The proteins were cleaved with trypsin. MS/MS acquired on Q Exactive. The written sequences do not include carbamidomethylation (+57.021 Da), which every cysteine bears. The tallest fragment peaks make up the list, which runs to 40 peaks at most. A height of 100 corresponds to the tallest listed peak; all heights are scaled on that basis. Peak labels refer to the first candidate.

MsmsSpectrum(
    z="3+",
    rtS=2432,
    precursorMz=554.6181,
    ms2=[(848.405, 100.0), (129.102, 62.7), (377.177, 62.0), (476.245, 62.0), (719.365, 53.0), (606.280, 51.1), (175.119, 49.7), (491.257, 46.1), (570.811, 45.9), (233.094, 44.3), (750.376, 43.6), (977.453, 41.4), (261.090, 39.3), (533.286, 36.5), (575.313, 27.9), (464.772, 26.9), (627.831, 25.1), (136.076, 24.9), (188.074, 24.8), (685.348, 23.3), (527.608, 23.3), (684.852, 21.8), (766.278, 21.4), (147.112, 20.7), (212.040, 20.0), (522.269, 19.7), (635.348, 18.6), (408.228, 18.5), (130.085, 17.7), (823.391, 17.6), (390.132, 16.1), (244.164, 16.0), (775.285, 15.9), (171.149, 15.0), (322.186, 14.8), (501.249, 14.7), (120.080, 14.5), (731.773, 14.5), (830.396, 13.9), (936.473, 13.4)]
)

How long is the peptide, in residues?
Residue count: 13.

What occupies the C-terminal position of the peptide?
K = lysine.

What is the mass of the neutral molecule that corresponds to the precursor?
Using (m/z − 1.00728) × 3, the mass is 1660.832 Da.

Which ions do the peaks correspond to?
147.11 y1 +K
408.23 b6^2+
464.77 b7^2+ +L
570.81 b9^2+ +PD
627.83 b10^2+ +N
684.85 b11^2+ +N
129.10 y1-H2O
130.09 y1-NH3
533.29 precursor-CH4SO^3+
136.08 Imm-Y
685.35 b11^2+ iso1

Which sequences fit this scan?
RREPYLLPDNNM[Oxidation]K
Probability: 0.99

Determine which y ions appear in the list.
y1.

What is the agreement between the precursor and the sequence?
theoretical_mz=554.6191; error=-1.8 ppm.

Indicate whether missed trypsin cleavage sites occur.
2 in total, after R1 and R2.

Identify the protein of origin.
Glucosidase II subunit alpha (MEDL_10364, A0A8S3QER1), residues 654 to 666.